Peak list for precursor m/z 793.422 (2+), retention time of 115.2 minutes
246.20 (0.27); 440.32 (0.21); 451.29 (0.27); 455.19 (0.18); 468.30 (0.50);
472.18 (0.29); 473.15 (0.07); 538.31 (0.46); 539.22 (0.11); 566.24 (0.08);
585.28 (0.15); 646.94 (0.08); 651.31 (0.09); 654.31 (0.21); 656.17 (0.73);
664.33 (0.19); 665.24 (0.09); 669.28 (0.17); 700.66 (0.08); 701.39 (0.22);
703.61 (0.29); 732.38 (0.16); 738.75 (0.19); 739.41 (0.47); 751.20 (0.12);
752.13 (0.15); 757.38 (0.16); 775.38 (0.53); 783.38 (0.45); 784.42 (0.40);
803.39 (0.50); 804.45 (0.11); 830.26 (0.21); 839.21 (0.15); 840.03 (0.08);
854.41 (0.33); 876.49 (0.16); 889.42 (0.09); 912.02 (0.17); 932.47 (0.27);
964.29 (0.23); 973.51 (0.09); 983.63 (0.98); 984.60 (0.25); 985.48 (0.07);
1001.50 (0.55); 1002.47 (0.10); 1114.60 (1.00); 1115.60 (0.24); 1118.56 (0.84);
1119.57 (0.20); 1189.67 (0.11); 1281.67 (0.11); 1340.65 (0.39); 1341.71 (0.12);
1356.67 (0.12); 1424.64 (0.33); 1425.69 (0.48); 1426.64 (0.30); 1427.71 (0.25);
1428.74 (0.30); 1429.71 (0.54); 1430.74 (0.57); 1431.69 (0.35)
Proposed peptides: {"[+304.2071]-YWEAFLPEAR": 0.99}
Modified residues: a TMTpro tag on the N-terminus; Molecular formula: C70[13C]7H109N15[15N]2O19; Monoisotopic mass: 1584.8261 Da; Bond coverage: 7 of 9; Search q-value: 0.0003; Taxon: Rattus norvegicus; Measured neutral mass: 1584.829 Da; Stretches of unproven order: P7-E8, A9-R10
Peak labels: 246.20: y2 | 440.32: a1 | 455.19: y4-NH3 | 468.30: b1 | 472.18: y4 | 473.15: y4 M+1 | 585.28: y5 | 654.31: b2 | 732.38: y6 | 783.38: b3 | 803.39: y7 | 804.45: y7 M+1 | 854.41: b4 | 932.47: y8 | 973.51: a5 | 1001.50: b5 | 1002.47: b5 M+1 | 1114.60: b6 | 1115.60: b6 M+1 | 1118.56: y9 | 1119.57: y9 M+1 | 1340.65: b8 | 1341.71: b8 M+1

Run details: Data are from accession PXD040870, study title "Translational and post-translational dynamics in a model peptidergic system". The sample was prepared from Rattus norvegicus. Conditions of this sample: strain: Sprague Dawley; material: supraoptic nucleus (neuronal cell bodies); group: treatments mixed within TMT plex: control and 48 h water deprivation; fraction: 12. Digestion: trypsin. Setup: Orbitrap Fusion Lumos, CID. Fragments were measured at unit resolution, so match them within 0.5 m/z.